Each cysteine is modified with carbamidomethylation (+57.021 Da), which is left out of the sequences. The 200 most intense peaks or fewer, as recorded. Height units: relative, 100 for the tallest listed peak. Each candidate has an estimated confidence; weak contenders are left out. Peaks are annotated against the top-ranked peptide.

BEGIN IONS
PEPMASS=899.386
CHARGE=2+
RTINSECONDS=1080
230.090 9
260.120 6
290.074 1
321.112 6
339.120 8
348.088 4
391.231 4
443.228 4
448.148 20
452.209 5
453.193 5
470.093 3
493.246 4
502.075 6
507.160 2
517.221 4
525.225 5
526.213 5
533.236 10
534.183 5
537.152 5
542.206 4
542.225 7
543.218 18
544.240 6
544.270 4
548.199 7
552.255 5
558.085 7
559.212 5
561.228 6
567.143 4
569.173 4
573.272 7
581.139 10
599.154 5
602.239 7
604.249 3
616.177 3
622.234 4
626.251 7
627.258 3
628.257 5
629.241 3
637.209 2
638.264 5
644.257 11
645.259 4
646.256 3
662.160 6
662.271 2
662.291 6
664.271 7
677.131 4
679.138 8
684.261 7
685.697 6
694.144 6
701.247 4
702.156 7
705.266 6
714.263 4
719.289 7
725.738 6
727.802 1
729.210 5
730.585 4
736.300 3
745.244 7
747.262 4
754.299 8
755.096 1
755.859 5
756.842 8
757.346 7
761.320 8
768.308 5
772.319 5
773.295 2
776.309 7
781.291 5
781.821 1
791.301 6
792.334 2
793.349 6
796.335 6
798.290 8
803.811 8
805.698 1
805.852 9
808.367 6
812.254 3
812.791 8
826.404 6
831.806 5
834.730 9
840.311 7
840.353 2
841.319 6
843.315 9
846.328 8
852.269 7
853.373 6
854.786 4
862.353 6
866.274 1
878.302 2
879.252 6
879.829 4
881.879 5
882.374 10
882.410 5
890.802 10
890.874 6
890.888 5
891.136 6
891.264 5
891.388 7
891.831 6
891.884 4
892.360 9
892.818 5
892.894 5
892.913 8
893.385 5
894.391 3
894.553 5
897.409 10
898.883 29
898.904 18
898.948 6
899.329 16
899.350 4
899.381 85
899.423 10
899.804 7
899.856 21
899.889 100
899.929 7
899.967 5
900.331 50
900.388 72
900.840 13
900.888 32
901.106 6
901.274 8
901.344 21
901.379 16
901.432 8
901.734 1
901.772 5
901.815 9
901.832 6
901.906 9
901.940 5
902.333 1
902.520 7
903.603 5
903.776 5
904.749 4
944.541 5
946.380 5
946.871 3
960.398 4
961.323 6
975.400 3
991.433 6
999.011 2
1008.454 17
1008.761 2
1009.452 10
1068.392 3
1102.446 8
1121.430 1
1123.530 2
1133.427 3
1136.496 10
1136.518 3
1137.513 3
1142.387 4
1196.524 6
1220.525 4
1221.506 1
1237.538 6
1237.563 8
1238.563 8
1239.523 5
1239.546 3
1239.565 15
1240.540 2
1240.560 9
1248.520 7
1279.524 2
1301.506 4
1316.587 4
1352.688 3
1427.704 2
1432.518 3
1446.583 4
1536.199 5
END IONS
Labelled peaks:
y3 +MLK: 391.23
y8: 1008.45
y9 +Q: 1136.50
y10 +T: 1237.56
y12(2+) +CI: 755.86
b4: 448.15
b5 +I: 561.23
b6 +T: 662.29
b9 +QNS: 991.43
y10-NH3: 1220.53
b5-H2O: 543.22
b6-H2O: 644.26
b7-H2O: 772.32
b10-NH3: 1102.45
a3: 260.12
a5: 533.24
p-NH3(2+): 890.89
b6-H2O 13C: 645.26
b6-H2O 13C2: 646.26
p-NH3(2+) 13C: 891.39
p-NH3(2+) 13C2: 891.88
y8 13C: 1009.45
y10 13C: 1238.56
ID: EGTCITQNSQQCMLK
Probability correct: 35%
Could also be: none

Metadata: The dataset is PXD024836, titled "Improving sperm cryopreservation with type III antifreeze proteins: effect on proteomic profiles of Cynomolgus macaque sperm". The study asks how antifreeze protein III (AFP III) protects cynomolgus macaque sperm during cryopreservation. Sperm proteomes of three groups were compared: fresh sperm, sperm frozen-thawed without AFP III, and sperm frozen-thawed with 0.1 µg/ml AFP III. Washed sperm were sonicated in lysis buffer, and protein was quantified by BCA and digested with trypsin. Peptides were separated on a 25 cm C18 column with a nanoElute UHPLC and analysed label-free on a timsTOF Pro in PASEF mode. Recorded for this sample: organism: Macaca fascicularis; material: sperm. Digestion was done with trypsin. Instrument of acquisition: timsTOF Pro.